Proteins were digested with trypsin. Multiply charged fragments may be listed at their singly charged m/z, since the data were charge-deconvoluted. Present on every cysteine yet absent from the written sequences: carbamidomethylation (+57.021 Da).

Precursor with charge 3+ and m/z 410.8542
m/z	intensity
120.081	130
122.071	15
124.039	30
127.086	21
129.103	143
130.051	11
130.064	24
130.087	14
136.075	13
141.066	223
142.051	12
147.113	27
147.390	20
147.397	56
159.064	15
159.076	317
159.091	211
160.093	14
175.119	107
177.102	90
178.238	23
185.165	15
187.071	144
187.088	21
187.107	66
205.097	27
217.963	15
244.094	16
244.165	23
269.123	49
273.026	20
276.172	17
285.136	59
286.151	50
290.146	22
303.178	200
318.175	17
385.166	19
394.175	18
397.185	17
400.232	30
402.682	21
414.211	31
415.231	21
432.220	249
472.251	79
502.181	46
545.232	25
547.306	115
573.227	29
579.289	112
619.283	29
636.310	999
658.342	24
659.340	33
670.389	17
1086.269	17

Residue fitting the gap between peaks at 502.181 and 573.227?
Measured gap 71.046 versus residue mass 71.037: a match to alanine (A).

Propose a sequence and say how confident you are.
1. HFGCAWGPGNK (near certain, 99%)

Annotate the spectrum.
immonium F 120.081
y1-H2O+ 129.103
y1-NH3+ 130.087
y1+ 147.113
immonium W 159.091
immonium W iso1 160.093
b2+ 285.136
y3+ 318.175
y4+ 415.231
y5+ 472.251
b4+ 502.181
a5+ 545.232
b5+ 573.227
y6+ 658.342

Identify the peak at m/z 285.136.
m/z 285.136 corresponds to b2+, i.e. the first 2 residues (HF), charge 1+.

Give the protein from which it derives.
Nuclear pore complex protein Nup85 (LOC113492237, A0A7E5VAW0, Trichoplusia ni), residues 32 to 42.